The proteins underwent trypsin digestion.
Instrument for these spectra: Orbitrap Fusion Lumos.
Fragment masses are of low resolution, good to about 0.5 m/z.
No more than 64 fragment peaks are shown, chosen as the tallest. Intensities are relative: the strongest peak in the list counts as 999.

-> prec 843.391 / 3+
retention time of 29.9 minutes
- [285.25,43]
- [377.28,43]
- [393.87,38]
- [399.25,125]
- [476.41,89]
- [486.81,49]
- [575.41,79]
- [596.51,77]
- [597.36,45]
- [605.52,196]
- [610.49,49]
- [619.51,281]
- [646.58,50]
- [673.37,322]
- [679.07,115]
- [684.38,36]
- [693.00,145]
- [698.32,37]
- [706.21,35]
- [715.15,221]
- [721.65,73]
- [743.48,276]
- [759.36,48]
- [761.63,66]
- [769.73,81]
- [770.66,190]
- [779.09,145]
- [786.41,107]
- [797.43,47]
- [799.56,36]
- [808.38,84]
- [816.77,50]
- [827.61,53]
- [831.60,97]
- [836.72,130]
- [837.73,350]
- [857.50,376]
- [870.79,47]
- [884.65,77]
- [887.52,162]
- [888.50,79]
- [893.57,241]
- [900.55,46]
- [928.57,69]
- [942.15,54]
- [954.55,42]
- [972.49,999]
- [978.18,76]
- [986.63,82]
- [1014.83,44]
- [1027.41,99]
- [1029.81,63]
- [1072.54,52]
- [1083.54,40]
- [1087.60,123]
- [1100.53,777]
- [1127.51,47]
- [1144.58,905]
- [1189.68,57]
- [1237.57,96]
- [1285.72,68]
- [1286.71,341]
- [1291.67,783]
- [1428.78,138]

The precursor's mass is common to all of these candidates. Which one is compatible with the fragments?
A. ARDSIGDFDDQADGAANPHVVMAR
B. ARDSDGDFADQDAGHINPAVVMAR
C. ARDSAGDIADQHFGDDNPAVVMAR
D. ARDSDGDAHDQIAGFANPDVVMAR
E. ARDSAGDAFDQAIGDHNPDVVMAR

ARDSAGDIADQHFGDDNPAVVMAR, candidate C.

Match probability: 0.99
Matched peaks: y3 = 377.28, b8(2+) = 393.87, y4 = 476.41, y5 = 575.41, b12-H2O(2+) = 610.49, b12(2+) = 619.51, b7 = 673.37, b13(2+) = 693.00, y13(2+) = 715.15, b14(2+) = 721.65, y7 = 743.48, y14(2+) or b15(2+) = 779.09, b8 = 786.41, y15(2+) or b16(2+) = 836.72, parent-H2O(3+) = 837.73, y8 or b9 = 857.50, b17(2+) = 893.57, y17(2+) = 928.57, b18(2+) = 942.15, b10 or y9 = 972.49, b20(2+) = 1027.41, a11 = 1072.54, b11-NH3 = 1083.54, y10 = 1087.60, b11 = 1100.53, y11-NH3 = 1127.51, y11 = 1144.58, b12 = 1237.57, y12 = 1291.67, y13 = 1428.78